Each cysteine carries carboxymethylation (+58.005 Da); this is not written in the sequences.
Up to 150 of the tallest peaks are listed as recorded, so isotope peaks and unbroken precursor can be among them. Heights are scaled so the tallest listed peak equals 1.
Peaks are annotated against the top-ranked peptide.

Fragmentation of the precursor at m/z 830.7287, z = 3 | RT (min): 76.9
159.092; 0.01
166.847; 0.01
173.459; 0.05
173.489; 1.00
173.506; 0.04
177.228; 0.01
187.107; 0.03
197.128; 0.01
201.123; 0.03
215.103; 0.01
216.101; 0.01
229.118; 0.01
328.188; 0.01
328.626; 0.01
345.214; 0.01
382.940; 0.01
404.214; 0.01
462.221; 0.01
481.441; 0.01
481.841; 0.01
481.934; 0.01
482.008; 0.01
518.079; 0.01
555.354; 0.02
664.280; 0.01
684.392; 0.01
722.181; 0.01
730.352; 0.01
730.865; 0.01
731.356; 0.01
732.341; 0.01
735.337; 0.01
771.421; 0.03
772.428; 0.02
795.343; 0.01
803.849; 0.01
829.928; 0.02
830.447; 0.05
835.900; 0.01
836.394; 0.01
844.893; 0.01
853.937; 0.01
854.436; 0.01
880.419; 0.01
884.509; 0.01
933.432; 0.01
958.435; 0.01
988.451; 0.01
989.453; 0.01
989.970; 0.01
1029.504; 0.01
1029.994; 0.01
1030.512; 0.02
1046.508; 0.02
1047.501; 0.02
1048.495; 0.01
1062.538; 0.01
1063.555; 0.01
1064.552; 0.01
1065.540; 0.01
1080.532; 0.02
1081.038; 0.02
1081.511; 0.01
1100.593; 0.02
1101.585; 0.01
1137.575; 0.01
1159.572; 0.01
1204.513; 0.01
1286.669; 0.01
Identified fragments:
345.214 y3 +TPK
555.354 y5 +PI
684.392 y6 +E
771.421 y7 +S
884.509 y8 +I
1100.593 y10 +SE
1286.669 y11 +W
844.893 y15++
988.451 b9
1204.513 b11 +SE
803.849 b14++ +WSE
328.188 y3-NH3
835.900 y15-H2O++
836.394 y15-NH3++
795.343 b14-NH3++
159.092 immonium W
772.428 y7 13C
989.453 b9 13C
Sequences that fit:
#1 VKCENLGGESEWSEISEPITPK	high, 90%
Formula: C107H168N26O40S
Theoretical neutral mass: 2489.1632 Da
Share of listed intensity explained: 12%
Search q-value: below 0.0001
Observed mass: 2489.164 Da
Residues whose order the peaks leave open: V1-G7, G8-E9, S10-E11, S13-E14, P18-I19, T20-K22

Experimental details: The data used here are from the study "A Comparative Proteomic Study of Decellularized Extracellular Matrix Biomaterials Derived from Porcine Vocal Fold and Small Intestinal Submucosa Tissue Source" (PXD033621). The sample derives from Sus scrofa. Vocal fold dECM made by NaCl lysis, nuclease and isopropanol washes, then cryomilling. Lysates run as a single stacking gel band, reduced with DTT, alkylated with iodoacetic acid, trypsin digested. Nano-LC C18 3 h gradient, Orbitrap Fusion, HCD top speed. The sample: material: vocal fold; treatment: decellularized. Digestion of the proteins employed trypsin. The mass spectrometer used for acquisition was Orbitrap Fusion.